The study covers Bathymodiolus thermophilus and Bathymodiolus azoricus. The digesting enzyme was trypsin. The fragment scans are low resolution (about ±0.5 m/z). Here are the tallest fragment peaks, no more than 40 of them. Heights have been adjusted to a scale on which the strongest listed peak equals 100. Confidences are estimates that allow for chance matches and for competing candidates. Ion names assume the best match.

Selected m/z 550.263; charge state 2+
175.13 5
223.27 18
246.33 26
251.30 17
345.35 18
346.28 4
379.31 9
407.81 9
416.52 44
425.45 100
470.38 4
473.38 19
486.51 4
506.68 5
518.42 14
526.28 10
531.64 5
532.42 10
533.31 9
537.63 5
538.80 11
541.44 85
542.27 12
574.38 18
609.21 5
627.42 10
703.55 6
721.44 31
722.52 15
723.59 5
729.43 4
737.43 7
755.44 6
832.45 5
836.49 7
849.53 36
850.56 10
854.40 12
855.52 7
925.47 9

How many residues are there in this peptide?
A total of 9 residues.

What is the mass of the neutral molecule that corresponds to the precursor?
1098.511 Da, obtained as 2 × (m/z − 1.00728).

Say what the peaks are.
175.13 y1
223.27 a2
246.33 y2
251.30 b2
345.35 y3
379.31 b3
416.52 y7-H2O^2
425.45 y7^2
473.38 y4
526.28 b4
541.44 precursor-H2O^2
574.38 y5
609.21 b5-H2O
627.42 b5
703.55 y6-H2O
721.44 y6
722.52 y6+i
737.43 b6-H2O
755.44 b6
832.45 y7-NH3
836.49 b7-H2O
849.53 y7
850.56 y7+i
854.40 b7
855.52 b7+i
925.47 b8

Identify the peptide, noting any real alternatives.
* SYQM(ox)TQVAR (99%)